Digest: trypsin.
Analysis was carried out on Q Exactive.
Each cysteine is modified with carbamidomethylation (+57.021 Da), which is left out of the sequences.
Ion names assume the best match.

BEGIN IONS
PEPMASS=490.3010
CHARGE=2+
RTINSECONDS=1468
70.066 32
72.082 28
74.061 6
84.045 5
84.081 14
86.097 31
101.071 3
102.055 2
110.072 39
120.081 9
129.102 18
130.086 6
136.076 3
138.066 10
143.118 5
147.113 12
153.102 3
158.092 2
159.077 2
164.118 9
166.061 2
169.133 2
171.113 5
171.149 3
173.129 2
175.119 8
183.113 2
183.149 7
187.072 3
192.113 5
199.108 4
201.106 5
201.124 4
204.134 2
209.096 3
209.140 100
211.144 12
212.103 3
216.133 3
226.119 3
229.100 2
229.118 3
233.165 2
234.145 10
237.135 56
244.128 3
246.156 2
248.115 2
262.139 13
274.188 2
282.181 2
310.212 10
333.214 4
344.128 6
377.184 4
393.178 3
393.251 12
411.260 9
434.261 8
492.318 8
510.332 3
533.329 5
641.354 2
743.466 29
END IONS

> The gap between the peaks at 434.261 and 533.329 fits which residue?
Observed difference: 99.068. Matching residue: valine (V). Residue mass: 99.068.

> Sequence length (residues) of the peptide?
The peptide has 9 residues.

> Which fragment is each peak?
147.113 is y1 | 234.145 is y2 | 333.214 is y3 | 434.261 is y4 | 533.329 is y5 | 743.466 is y7 | 237.135 is b2 | 129.102 is y1-H2O | 130.086 is y1-NH3 | 216.133 is y2-H2O | 209.140 is a2 | 173.129 is int(VT-CO) | 183.113 is int(VT-H2O) | 183.149 is int(PI-CO) | 201.124 is int(VT) | 211.144 is int(PI) | 310.212 is int(VPI) | 411.260 is int(PIVT) | 510.332 is int(PIVTV) | 70.066 is immonium P | 72.082 is immonium V | 74.061 is immonium T | 84.081 is immonium K-NH3 | 86.097 is immonium L/I | 110.072 is immonium H

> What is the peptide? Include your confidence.
HVPIVTVSK (prob. 0.99)

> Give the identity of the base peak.
mz=209.140; ion=a2; description=the first 2 residues (HV), charge 1+, minus CO

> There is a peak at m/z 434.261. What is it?
The signal at m/z 434.261 is annotated y4: the last 4 residues (TVSK), charge 1+.

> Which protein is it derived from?
Glycerol-3-phosphate dehydrogenase [NAD(P)+] (gpsA, Q1DCL2), residues 97 to 105.